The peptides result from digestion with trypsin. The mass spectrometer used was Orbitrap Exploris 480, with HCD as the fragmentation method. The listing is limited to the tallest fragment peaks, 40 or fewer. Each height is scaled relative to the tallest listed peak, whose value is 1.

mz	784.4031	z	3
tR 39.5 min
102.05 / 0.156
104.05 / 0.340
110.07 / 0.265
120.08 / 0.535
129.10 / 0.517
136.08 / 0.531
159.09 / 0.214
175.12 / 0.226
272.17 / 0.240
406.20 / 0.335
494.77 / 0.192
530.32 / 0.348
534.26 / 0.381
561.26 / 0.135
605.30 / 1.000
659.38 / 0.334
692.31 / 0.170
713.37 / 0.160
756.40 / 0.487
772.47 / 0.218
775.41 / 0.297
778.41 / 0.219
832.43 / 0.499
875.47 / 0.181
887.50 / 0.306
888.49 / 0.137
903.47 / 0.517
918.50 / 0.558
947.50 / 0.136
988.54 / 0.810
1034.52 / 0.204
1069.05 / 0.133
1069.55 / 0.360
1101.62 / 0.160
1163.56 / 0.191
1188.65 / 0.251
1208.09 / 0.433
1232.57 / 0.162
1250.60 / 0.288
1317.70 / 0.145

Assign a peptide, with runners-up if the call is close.
RLPYPEFMESITDLEKVQR (0.90)

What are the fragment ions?
Imm-E	102.05
Imm-M	104.05
Imm-F	120.08
Imm-Y	136.08
y1+	175.12
y8++	494.77
b4+	530.32
y5+	659.38
b6+	756.40
y6+	772.47
prec-H2O+++	778.41
y7+	887.50
b7+	903.47
y8+	988.54
b8+	1034.52
y9+	1101.62
b9+	1163.56
y10+	1188.65
b10-H2O+	1232.57
b10+	1250.60
y11+	1317.70

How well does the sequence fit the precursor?
The calculated m/z comes out at 784.4070, for an error of -4.9 ppm.

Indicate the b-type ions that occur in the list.
b4, b6, b7, b8, b9 and b10.

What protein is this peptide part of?
Non-specific serine/threonine protein kinase (Amuc_1769, B2UMN1), residues 190 to 208.